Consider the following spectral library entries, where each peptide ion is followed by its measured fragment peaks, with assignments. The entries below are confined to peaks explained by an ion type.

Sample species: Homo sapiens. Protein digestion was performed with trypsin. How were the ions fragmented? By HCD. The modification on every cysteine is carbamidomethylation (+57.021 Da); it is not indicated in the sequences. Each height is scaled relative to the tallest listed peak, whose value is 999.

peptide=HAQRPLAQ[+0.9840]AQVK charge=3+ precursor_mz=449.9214
    110.072 = 999 "imm. H"
    129.102 = 516 "y1-H2O"
    130.086 = 453 "y1-NH3"
    147.113 = 474 "y1"
    181.108 = 216 "a2"
    200.103 = 103 "internal-AQ"
    201.087 = 55 "internal-AQ[+0.9840]"
    209.103 = 462 "b2"
    228.171 = 64 "y2-H2O"
    246.181 = 177 "y2"
    247.135 = 110 "b4++"
    285.168 = 30 "internal-QR"
    287.148 = 94 "b5-NH3++"
    319.151 = 56 "b3-H2O"
    352.204 = 75 "b6++"
    356.204 = 84 "internal-AQR"
    387.721 = 117 "b7++"
    445.278 = 99 "y4"
    452.243 = 442 "b8++"
    476.235 = 65 "b4-NH3"
    487.762 = 600 "b9++"
    493.263 = 29 "b4"
    551.791 = 505 "b10++"
    570.331 = 169 "y10++"
    605.849 = 321 "y11++"
    645.353 = 93 "y6"
    774.436 = 71 "b7"
    855.496 = 98 "y8"
    903.475 = 112 "b8"
    974.517 = 248 "b9"
ID confidence: firm

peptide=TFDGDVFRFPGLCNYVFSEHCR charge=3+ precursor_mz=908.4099
    221.126 = 987 "a2"
    249.121 = 165 "b2"
    275.078 = 69 "internal-CN"
    335.146 = 82 "y2"
    364.149 = 38 "b3"
    418.175 = 99 "y6++"
    472.205 = 243 "y3"
    601.247 = 122 "y4"
    688.275 = 338 "y5"
    818.324 = 48 "y6-NH3"
    819.857 = 44 "y13++"
    835.344 = 999 "y6"
    934.410 = 455 "y7"
    938.426 = 140 "b8"
    971.447 = 105 "y15++"
    1044.966 = 143 "y16++"
    1057.506 = 117 "a9"
    1085.506 = 149 "b9"
    1094.500 = 152 "y17++"
    1095.007 = 293 "y17++ iso1"
    1097.479 = 167 "y8"
    1180.532 = 287 "y19++"
    1211.521 = 229 "y9"
    1229.528 = 125 "y20-NH3++"
    1238.047 = 540 "y20++"
    1324.655 = 120 "a12"
    1352.658 = 169 "b12"
    1371.543 = 107 "y10"
    1512.682 = 49 "b13"
    1626.729 = 48 "b14"
    1638.708 = 85 "y13"
    1785.743 = 52 "y14"
ID confidence: firm

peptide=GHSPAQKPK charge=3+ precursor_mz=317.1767
    101.071 = 119 "imm. Q"
    110.071 = 393 "imm. H"
    129.102 = 999 "y1-H2O"
    130.086 = 277 "y1-NH3"
    147.113 = 424 "y1"
    167.093 = 111 "a2"
    195.088 = 323 "b2"
    226.154 = 173 "y2-H2O"
    227.138 = 42 "y2-NH3"
    244.165 = 386 "y2"
    264.109 = 100 "b3-H2O"
    282.120 = 242 "b3"
    334.708 = 72 "y6++"
    372.260 = 81 "y3"
    379.172 = 74 "b4"
    450.206 = 54 "b5"
    483.292 = 89 "y4-NH3"
    571.356 = 51 "y5"
ID confidence: firm

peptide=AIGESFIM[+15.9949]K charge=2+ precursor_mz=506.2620
    102.055 = 12 "imm. E"
    120.081 = 32 "imm. F"
    129.102 = 32 "y1-H2O"
    130.086 = 15 "y1-NH3"
    147.113 = 24 "y1"
    157.133 = 999 "a2"
    159.076 = 24 "internal-GE-CO"
    171.113 = 15 "internal-IG"
    185.128 = 181 "b2"
    187.071 = 36 "internal-GE"
    230.150 = 49 "y2-CH4SO"
    235.107 = 15 "internal-SF"
    242.150 = 34 "b3"
    256.093 = 18 "internal-GES-H2O"
    261.126 = 16 "internal-IM[+15.9949]"
    274.103 = 27 "internal-GES"
    276.137 = 33 "y2-H2O"
    294.148 = 169 "y2"
    300.155 = 11 "internal-IGE"
    343.233 = 35 "y3-CH4SO"
    407.232 = 70 "y3"
    421.171 = 44 "internal-GESF"
    490.302 = 23 "y4-CH4SO"
    554.303 = 23 "y4"
    577.334 = 61 "y5-CH4SO"
    587.282 = 14 "b6-H2O"
    641.332 = 98 "y5"
    706.378 = 19 "y6-CH4SO"
    763.398 = 386 "y7-CH4SO"
    770.373 = 28 "y6"
    809.387 = 25 "y7-H2O"
    827.396 = 436 "y7"
ID confidence: firm

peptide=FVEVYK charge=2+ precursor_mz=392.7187
    120.082 = 999 "imm. F"
    129.103 = 115 "y1-H2O"
    130.087 = 67 "y1-NH3"
    136.077 = 128 "imm. Y"
    147.114 = 150 "y1"
    201.125 = 64 "internal-VE-CO"
    211.109 = 14 "internal-VE-H2O"
    219.151 = 680 "a2"
    229.120 = 151 "internal-VE"
    247.146 = 123 "b2"
    292.167 = 57 "y2-H2O"
    310.178 = 438 "y2"
    328.189 = 65 "internal-VEV"
    376.189 = 42 "b3"
    409.247 = 120 "y3"
    520.281 = 214 "y4-H2O"
    538.291 = 529 "y4"
    637.360 = 281 "y5"
ID confidence: firm